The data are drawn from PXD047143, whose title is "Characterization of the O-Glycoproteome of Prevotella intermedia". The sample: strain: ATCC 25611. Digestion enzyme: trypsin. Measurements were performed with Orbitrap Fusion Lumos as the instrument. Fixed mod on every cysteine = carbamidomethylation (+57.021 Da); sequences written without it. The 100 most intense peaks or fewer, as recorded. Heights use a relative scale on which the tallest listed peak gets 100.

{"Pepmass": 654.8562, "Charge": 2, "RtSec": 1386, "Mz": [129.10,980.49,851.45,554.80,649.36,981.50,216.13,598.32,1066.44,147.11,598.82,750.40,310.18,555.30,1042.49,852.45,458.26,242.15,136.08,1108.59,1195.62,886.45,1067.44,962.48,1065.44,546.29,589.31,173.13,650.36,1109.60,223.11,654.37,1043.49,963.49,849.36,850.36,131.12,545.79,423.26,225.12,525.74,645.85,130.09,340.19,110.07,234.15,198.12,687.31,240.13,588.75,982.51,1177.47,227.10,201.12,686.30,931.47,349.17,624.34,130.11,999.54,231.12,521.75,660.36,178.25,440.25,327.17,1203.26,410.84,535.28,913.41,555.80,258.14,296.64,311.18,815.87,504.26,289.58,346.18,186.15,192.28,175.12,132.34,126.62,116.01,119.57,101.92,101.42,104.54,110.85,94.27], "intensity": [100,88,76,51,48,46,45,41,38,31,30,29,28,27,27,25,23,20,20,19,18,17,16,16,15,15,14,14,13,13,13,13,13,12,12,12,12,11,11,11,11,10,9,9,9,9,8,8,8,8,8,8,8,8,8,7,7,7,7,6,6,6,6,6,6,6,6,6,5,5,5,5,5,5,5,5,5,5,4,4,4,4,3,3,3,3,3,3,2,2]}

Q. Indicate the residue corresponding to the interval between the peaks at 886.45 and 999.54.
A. That is a gap of 113.09, so it matches leucine or isoleucine (L/I) (residue mass 113.08).

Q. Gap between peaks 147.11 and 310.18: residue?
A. That is a gap of 163.07, so it matches tyrosine (Y) (residue mass 163.06).

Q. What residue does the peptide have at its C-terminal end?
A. K, lysine.

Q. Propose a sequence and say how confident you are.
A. ISKETTPEIYK, 99%

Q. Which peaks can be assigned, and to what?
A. 129.10 (y1-H2O), 980.49 (y8), 851.45 (y7), 554.80 (y9++), 649.36 (y5), 981.50 (y8 13C), 216.13 (int. SK), 598.32 (y10++), 147.11 (y1), 598.82 (y10++ 13C), 750.40 (y6), 310.18 (y2), 555.30 (y9++ 13C), 852.45 (y7 13C), 458.26 (b4), 136.08 (imm. Y), 1108.59 (y9), 1195.62 (y10), 886.45 (b8), 962.48 (y8-H2O), 546.29 (y9-NH3++), 589.31 (y10-H2O++), 173.13 (a2), 650.36 (y5 13C), 1109.60 (y9 13C), 545.79 (y9-H2O++), 423.26 (y3), 645.85 (p-H2O++), 130.09 (y1-NH3), 340.19 (int. PEI), 198.12 (int. SK-H2O), 240.13 (int. KE-H2O), 227.10 (int. PE), 201.12 (b2), 130.11 (y1-H2O 13C), 999.54 (b9), 660.36 (b6), 440.25 (b4-H2O), 535.28 (y4-NH3), 555.80 (y9++ 13C2), 258.14 (int. KE), 311.18 (y2 13C)
Probable co-eluting peptide: IQSEYSYSDSK/2 at m/z 653.79, with 234.15 (y2), 242.15 (b2), 349.17 (y3), 686.30 (y6), 849.36 (y7), 1065.44 (y9)